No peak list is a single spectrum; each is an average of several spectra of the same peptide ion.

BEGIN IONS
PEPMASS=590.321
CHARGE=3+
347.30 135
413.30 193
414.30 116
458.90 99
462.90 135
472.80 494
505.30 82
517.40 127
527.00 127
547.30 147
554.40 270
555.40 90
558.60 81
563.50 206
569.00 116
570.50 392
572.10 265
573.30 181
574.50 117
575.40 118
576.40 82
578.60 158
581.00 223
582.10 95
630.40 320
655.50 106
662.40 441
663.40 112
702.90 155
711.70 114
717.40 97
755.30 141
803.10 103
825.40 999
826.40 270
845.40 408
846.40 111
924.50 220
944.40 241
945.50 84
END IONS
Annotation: 347.30 [y3] | 547.30 [y5] | 662.40 [y6] | 825.40 [y7] | 413.30 [y7²⁺] | 924.50 [y8] | 462.90 [y8²⁺] | 527.00 [y9²⁺] | 570.50 [y10²⁺] | 517.40 [b4] | 630.40 [b5] | 717.40 [b6] | 845.40 [b7] | 472.80 [b8²⁺] | 554.40 [b9²⁺] | 655.50 [b11²⁺] | 702.90 [b12-H2O²⁺] | 803.10 [b14-H2O²⁺] | 755.30 [b13²⁺ or y13²⁺] | 663.40 [y6 13C] | 826.40 [y7 13C] | 846.40 [b7 13C]
Possible identities: {"LFQQLSQVYDSISLK": "confident, 99%"}
PTMs: none
Elemental formula: C81H129N19O25
Calculated monoisotopic mass: 1767.9407 Da
Intensity explained: 69%
From protein: Eukaryotic translation initiation factor 3 subunit A (tif32, O74760)
Position in protein: 428-442

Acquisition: The sample was taken from Schizosaccharomyces pombe. Fragmentation mode: CID. The fragment scans are low resolution (about ±0.5 m/z).